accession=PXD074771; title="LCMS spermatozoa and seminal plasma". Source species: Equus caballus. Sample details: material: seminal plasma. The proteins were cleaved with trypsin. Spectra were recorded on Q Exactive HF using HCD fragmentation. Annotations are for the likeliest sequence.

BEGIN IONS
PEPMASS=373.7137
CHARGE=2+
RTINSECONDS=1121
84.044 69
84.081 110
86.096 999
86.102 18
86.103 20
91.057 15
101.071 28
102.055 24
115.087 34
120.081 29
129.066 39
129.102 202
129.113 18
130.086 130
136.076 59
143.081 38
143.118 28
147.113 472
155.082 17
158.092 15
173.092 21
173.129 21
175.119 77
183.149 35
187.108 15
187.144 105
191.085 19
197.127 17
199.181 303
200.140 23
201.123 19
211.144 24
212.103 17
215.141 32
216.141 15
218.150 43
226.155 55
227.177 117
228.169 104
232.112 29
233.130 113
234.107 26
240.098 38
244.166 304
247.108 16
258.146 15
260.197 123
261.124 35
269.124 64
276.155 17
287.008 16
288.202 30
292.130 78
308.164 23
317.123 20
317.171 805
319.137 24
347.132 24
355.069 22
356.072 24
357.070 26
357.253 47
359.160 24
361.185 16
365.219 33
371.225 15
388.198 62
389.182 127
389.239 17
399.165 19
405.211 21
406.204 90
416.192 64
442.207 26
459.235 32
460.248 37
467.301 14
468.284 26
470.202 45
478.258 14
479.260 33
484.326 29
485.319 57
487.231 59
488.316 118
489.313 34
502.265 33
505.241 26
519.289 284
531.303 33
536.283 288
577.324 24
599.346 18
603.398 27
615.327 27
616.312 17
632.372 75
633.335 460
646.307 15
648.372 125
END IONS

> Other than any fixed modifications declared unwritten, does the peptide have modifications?
Modifications to report: none.

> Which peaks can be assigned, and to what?
y1 +K: 147.113
y2 +A: 218.150
y3 +F: 365.219
y4 +N: 479.260
y5 +G: 536.283
y6 +P: 633.335
y6²⁺: 317.171
b2 +LP: 211.144
y1-H2O: 129.102
y1-NH3: 130.086
y2-H2O: 200.140
y2-NH3: 201.123
y6-NH3: 616.312
a2: 183.149
int. PG: 155.082
int. PGN: 269.124
int. GNF: 319.137
int. PGNF: 416.192
int. PGNFA: 487.231
K-NH3 immonium: 84.081
L/I immonium: 86.096
F immonium: 120.081

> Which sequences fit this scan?
LPGNFAK 0.99

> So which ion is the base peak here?
The m/z 86.096 peak is L/I immonium, meaning the immonium ion of leucine or isoleucine.